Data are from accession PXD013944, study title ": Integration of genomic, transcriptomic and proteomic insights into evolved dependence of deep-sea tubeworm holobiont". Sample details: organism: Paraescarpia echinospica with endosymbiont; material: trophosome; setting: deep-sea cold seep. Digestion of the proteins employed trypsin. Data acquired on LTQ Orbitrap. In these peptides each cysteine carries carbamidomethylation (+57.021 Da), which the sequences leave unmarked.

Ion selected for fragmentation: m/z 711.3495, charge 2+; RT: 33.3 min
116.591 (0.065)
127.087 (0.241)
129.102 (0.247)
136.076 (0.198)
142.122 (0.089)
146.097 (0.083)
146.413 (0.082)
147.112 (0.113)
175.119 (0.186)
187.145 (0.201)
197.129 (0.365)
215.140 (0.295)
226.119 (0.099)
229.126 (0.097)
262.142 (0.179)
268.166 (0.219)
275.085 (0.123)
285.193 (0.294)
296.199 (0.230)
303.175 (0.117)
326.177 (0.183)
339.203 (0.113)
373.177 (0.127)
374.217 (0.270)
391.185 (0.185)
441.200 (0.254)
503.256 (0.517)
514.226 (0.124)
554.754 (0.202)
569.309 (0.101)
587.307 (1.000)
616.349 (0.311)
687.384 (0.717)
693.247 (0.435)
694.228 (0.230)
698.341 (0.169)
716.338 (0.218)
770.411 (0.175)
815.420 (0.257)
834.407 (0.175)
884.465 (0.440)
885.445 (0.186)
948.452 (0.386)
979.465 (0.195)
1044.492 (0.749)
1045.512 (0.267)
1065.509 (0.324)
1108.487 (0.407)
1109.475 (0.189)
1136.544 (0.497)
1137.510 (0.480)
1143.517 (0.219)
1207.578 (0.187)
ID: LTVCNM(+15.99)AIEAGAR, probability 99%
Modified residues: oxidation on M6 | Elemental formula: C57H100N18O20S2 | Theoretical neutral mass: 1420.6803 Da | Share of listed intensity explained: 44% | Backbone bonds with an ion: 10 of 12 | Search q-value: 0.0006 | Observed mass: 1420.684 Da
Fragment matches:
y1 175.119
a2 187.145
b2-H2O 197.129
b2 215.140
y2-NH3 229.126
b3-H2O 296.199
y3 303.175
y4 374.217
y5 503.256
y10 2+ 554.754
y6 616.349
y7 687.384
y8-CH4SO 770.411
y8 834.407
y9-CH4SO 884.465
y9 948.452
y10-CH4SO 1044.492
y10 1108.487
y11 1207.578